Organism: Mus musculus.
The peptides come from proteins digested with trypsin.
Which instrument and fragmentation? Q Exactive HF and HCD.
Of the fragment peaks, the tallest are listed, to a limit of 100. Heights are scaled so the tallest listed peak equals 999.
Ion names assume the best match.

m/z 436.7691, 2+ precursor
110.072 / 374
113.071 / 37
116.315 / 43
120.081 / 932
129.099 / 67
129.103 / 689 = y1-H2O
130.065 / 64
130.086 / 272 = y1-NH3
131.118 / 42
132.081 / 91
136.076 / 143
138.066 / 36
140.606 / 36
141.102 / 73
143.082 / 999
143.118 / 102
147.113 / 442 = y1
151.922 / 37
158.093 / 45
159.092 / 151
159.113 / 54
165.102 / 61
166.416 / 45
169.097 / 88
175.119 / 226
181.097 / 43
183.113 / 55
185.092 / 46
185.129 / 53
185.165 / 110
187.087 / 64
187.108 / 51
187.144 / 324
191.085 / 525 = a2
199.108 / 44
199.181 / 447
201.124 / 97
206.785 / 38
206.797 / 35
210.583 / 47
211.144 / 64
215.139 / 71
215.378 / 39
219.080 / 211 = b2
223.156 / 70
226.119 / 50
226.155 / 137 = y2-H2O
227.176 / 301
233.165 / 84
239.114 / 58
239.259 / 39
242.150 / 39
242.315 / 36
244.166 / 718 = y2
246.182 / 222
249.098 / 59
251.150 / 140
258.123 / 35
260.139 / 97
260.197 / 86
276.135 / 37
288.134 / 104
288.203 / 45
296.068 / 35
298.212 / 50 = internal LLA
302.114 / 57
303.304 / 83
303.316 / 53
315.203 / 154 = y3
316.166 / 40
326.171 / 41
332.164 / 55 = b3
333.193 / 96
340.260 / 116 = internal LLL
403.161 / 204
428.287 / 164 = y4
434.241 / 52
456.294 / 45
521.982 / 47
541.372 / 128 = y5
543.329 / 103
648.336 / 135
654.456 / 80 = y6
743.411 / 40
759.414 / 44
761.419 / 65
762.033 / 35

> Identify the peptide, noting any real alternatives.
SMLLLAPK - 0.99

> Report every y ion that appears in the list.
y1, y2, y3, y4, y5 and y6.

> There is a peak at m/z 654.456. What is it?
m/z 654.456 is assigned as y6, that is, the last 6 residues (LLLAPK), charge 1+.

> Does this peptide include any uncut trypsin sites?
Count: 0.